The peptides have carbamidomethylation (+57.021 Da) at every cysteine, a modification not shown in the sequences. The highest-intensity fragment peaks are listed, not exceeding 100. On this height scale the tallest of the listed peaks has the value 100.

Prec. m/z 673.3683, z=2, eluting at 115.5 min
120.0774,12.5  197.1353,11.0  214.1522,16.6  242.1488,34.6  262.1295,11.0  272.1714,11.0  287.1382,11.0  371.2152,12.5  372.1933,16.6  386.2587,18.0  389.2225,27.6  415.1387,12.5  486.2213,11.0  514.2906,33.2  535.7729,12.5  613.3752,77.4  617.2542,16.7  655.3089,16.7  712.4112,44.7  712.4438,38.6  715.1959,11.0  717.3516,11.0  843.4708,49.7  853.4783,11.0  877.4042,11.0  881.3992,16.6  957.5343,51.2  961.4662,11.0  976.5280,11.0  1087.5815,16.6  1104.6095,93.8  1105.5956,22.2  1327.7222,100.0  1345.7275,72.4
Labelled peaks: y2 (272.1714); y4 (514.2906); y5 (613.3752); y6 (712.4438); y7 (843.4708); y8 (957.5343); b2 (242.1488); b3 (389.2225); b8 (961.4662); y9-NH3 (1087.5815); b3-NH3 (372.1933); a2 (214.1522); precursor (1345.7275)
Top candidate: QLFNMVVEIPR
P(correct): 99%
PTMs: none; Chemical formula: C61H100N16O16S; Mass error: -0.3 ppm; Explained intensity: 49%; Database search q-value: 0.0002; Taxon: Fasciola hepatica; Neutral mass: 1344.722 Da; Order not fixed by the main ion series: Q1-L2, P10-R11

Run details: The biological source of the sample is Fasciola hepatica. Recorded for this sample: material: extracellular vesicles from excretory-secretory products; time: adult stage, 5 h culture; extract: gravity flow dialysis isolation. Protease: trypsin.